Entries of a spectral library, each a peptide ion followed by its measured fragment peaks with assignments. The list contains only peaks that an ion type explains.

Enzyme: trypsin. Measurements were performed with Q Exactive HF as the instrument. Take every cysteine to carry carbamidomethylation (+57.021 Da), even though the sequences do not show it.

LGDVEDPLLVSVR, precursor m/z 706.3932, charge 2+
143.118 : 4 = a2
158.092 : 2 = y1-NH3
159.113 : 3 = int(VS-CO)
169.097 : 3 = int(VS-H2O)
171.113 : 10 = b2
175.119 : 13 = y1
183.149 : 5 = int(PL-CO)
187.108 : 20 = int(VS)
201.123 : 8 = int(VE-CO)
211.144 : 4 = int(PL)
215.103 : 5 = int(DV)
229.118 : 6 = int(VE)
258.144 : 2 = a3
272.125 : 5 = int(GDV)
286.140 : 56 = b3
324.228 : 5 = int(PLL)
326.171 : 3 = int(DPL)
344.144 : 5 = int(DVE)
357.213 : 16 = a4
361.219 : 15 = y3
385.208 : 4 = b4
392.257 : 3 = y7 2+
401.166 : 3 = int(GDVE)
439.255 : 2 = int(DPLL)
460.287 : 10 = y4
573.373 : 8 = y5
766.485 : 3 = y7-NH3
783.508 : 100 = y7
898.536 : 22 = y8
1009.572 : 3 = y9-H2O
1027.577 : 27 = y9
1126.643 : 5 = y10
1241.675 : 2 = y11
1298.702 : 5 = y12
Assignment confidence: 99%